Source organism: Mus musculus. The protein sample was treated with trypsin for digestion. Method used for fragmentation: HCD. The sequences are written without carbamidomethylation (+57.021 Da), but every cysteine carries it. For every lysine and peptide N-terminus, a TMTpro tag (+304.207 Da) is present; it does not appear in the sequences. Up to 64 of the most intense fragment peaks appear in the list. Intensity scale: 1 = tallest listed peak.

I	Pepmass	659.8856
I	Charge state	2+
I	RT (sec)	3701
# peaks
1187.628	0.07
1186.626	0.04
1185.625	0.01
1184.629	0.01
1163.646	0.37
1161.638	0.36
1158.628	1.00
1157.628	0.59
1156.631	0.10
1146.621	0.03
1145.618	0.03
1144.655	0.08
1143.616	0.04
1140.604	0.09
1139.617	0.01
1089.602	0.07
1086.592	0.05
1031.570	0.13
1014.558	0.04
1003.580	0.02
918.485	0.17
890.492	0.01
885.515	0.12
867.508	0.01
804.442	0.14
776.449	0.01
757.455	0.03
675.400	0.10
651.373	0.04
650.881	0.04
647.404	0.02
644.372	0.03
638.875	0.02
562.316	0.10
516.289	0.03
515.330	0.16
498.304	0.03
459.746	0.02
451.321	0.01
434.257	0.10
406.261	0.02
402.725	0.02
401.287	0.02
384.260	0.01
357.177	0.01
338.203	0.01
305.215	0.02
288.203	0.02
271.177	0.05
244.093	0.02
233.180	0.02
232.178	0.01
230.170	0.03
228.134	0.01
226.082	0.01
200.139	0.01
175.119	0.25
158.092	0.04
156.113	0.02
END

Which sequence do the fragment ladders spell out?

A precursor at m/z 659.8856 with charge 2+ means a neutral mass of 1317.757 Da.

Stepping through the y ions from the C-terminus, beginning from water plus a proton (19.018):
y1 175.119: +156.101 = R
y2 288.203: +113.084 = L/I
y3 401.287: +113.084 = L/I
y4 515.330: +114.043 = N
y5 644.372: +129.042 = E
y6 757.455: +113.083 = L/I
y7 885.515: +128.060 = Q
The gap from the last y ion to the whole peptide (MH+) is 433.25, which corresponds to E with the terminal +304.21

b ladder as read from the N-terminus, with a proton (1.007) as the base:
b1 434.257: +433.250 = E with the terminal +304.21
b2 562.316: +128.059 = Q
b3 675.400: +113.084 = L/I
b4 804.442: +129.042 = E
b5 918.485: +114.043 = N
b6 1031.570: +113.085 = L/I
b7 1144.655: +113.085 = L/I
MH+ minus water minus the last b ion: 156.10 = R

The match is the peptide EQIENLLR. Its calculated mass is 1317.758 Da. Telling L from I takes more than these masses.

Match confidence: 0.99
Fragment annotation:
* 158.09 = y(1)-17
* 175.12 = y(1)
* 271.18 = y(2)-17
* 288.20 = y(2)
* 305.22 = tag ion
* 357.18 = internal-IEN
* 384.26 = y(3)-17
* 401.29 = y(3)
* 406.26 = a(1)
* 434.26 = b(1)
* 498.30 = y(4)-17
* 515.33 = y(4)
* 562.32 = b(2)
* 644.37 = y(5)
* 647.40 = a(3)
* 650.88 = precursor-18(2+)
* 651.37 = precursor-17(2+)
* 675.40 = b(3)
* 757.46 = y(6)
* 776.45 = a(4)
* 804.44 = b(4)
* 867.51 = y(7)-18
* 885.52 = y(7)
* 890.49 = a(5)
* 918.49 = b(5)
* 1003.58 = a(6)
* 1031.57 = b(6)
* 1144.66 = b(7)